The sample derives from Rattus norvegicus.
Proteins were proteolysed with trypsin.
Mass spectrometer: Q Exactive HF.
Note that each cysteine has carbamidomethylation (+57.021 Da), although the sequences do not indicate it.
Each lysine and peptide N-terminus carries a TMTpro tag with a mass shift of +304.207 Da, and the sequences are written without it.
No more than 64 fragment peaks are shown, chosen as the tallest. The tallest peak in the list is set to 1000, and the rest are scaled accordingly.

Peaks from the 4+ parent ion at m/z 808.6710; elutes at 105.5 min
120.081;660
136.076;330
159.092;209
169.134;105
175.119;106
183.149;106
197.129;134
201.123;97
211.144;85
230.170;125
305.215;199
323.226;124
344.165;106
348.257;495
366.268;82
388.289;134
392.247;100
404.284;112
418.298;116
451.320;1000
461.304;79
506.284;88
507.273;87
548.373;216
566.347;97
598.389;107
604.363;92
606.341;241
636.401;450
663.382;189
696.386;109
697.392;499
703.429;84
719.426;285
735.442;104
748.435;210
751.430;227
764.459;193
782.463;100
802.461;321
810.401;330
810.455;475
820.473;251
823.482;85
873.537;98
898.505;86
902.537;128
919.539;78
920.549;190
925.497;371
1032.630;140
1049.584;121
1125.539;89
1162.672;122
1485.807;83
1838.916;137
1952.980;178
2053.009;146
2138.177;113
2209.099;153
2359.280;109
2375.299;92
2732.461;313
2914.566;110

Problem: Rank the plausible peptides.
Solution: SDVITVLEQQDMWWFGEVQGQK (98%)

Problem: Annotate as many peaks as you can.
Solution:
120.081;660 imm F
136.076;330 n/a
159.092;209 imm W
169.134;105 n/a
175.119;106 n/a
183.149;106 n/a
197.129;134 n/a
201.123;97 n/a
211.144;85 n/a
230.170;125 n/a
305.215;199 tag ion
323.226;124 n/a
344.165;106 n/a
348.257;495 n/a
366.268;82 n/a
388.289;134 n/a
392.247;100 b1
404.284;112 n/a
418.298;116 n/a
451.320;1000 y1
461.304;79 n/a
506.284;88 n/a
507.273;87 b2
548.373;216 n/a
566.347;97 n/a
598.389;107 n/a
604.363;92 n/a
606.341;241 b3
636.401;450 y3
663.382;189 n/a
696.386;109 n/a
697.392;499 n/a
703.429;84 n/a
719.426;285 b4
735.442;104 n/a
748.435;210 n/a
751.430;227 n/a
764.459;193 y4
782.463;100 n/a
802.461;321 b5-H2O
810.401;330 n/a
810.455;475 n/a
820.473;251 b5
823.482;85 n/a
873.537;98 n/a
898.505;86 n/a
902.537;128 n/a
919.539;78 b6
920.549;190 n/a
925.497;371 n/a
1032.630;140 b7
1049.584;121 y7
1125.539;89 n/a
1162.672;122 n/a
1485.807;83 n/a
1838.916;137 n/a
1952.980;178 n/a
2053.009;146 y14-H2O
2138.177;113 n/a
2209.099;153 n/a
2359.280;109 n/a
2375.299;92 n/a
2732.461;313 n/a
2914.566;110 n/a

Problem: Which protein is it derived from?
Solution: Intersectin-1 (Itsn1, Q9WVE9), residues 929 to 950.

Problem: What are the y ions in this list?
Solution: y1, y3, y4 and y7.